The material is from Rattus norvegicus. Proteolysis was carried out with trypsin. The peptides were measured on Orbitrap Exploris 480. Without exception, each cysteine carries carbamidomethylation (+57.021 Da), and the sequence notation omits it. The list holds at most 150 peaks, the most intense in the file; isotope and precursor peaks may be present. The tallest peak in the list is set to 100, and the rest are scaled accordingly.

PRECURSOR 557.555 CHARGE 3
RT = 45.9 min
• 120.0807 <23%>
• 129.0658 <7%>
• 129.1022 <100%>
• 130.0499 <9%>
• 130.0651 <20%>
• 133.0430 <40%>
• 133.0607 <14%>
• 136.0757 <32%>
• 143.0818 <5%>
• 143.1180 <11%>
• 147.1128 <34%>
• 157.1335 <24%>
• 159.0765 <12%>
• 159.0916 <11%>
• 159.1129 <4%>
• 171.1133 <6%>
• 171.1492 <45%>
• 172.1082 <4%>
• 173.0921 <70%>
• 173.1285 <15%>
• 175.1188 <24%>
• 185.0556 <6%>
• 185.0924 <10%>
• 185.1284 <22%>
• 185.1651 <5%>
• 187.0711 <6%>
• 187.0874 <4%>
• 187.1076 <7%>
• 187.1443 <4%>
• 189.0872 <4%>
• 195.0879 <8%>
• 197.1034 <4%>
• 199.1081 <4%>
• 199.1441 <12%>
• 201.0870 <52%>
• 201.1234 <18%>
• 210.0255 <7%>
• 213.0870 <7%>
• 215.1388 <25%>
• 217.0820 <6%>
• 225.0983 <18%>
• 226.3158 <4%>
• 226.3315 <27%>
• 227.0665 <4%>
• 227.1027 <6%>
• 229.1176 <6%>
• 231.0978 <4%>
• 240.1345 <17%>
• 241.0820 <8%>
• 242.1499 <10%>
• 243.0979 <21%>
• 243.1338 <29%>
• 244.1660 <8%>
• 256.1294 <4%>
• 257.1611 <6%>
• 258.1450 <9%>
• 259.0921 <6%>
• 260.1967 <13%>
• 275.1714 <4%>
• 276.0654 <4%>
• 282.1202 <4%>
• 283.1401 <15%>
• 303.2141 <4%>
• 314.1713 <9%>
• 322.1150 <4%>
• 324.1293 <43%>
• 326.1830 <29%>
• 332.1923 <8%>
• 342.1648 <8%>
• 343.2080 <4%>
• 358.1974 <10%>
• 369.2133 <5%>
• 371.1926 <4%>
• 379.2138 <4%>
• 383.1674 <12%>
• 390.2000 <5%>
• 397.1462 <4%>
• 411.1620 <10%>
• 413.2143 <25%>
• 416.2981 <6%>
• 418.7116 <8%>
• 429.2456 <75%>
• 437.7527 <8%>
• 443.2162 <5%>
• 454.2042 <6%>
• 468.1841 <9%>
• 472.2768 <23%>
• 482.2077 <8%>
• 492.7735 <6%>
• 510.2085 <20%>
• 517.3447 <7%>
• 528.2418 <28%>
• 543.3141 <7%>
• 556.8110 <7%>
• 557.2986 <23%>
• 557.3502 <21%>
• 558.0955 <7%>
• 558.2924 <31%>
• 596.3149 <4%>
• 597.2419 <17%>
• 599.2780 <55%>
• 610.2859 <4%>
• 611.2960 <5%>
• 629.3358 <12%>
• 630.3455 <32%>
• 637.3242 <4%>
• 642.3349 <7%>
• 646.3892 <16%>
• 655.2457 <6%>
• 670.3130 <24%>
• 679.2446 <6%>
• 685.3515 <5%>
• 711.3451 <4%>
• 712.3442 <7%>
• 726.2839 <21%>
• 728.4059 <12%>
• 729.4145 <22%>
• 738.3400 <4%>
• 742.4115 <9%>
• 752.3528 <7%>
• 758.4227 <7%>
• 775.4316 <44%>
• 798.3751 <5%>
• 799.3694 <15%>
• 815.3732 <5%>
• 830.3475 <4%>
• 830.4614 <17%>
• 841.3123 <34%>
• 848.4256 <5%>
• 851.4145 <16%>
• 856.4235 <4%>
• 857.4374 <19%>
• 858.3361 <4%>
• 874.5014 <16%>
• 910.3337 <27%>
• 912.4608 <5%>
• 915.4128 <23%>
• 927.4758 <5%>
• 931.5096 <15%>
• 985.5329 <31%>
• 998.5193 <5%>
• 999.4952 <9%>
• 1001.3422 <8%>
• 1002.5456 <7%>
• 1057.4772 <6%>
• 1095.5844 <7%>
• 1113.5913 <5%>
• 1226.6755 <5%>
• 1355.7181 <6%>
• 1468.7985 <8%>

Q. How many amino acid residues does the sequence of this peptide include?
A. Peptide length = 15 residues.

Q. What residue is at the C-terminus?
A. That is leucine or isoleucine (L/I).

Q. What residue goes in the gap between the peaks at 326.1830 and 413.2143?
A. Gap: 87.0313 | Match: serine (S) | Residue mass: 87.0320

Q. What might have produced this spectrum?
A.
#1 DAHWSEDCAADSHGL, probability 99%

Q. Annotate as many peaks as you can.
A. [(326.1830, "y3"), (413.2143, "y4"), (528.2418, "y5"), (599.2780, "y6"), (670.3130, "y7"), (830.3475, "y8"), (187.0711, "b2"), (324.1293, "b3"), (510.2085, "b4"), (597.2419, "b5"), (726.2839, "b6"), (841.3123, "b7"), (1001.3422, "b8"), (171.1133, "y2-H2O"), (159.0765, "a2"), (133.0430, "imm(C(cam))"), (159.0916, "imm(W)")]
Probable second peptide in the scan: AELEIQKDALEPGQK/3 at m/z 556.97, with y1 147.1128, b2 201.0870, y2 275.1714, b3 314.1713, y3 332.1923, y4 429.2456, b4 443.2162, y5 558.2924, y7 742.4115, y8 857.4374, b8 927.4758, y9 985.5329, b9 998.5193, y10 1113.5913, y11 1226.6755, y12 1355.7181, y13 1468.7985